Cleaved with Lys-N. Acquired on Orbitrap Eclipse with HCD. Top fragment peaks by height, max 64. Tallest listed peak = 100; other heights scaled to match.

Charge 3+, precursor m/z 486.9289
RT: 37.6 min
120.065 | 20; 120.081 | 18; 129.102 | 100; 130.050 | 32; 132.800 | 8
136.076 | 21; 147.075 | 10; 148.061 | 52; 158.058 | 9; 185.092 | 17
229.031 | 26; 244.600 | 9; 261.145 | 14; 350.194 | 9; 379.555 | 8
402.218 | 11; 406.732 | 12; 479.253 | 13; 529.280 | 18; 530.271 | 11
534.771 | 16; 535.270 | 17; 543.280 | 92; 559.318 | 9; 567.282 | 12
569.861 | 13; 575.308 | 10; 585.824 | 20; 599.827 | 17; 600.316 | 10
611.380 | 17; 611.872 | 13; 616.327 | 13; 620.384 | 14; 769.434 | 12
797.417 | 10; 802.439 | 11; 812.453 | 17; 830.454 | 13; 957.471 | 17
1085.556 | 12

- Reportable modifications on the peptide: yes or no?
  Yes, the following: carbamidomethylation on C2.

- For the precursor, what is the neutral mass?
  Result 1457.765 Da; calc: (m/z − 1.00728) × 3.

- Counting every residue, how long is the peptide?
  It contains 12 residues.

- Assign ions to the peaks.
  148.061 is y1+, 261.145 is y2+, 529.280 is y9++, 585.824 is y10++, 402.218 is b3+, 479.253 is b8++, 1085.556 is b9+, 543.280 is b9++, 599.827 is b10++, 130.050 is y1-H2O+, 534.771 is b9-NH3++, 535.270 is b9-NH3++ iso1

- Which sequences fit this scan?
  {"KC[+57.0215]LAAREQQILE": 0.99}

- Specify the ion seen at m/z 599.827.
  m/z 599.827 is assigned as b10++, that is, the first 10 residues (KCLAAREQQI), charge 2+.

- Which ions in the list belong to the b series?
  b3, b8, b9 and b10.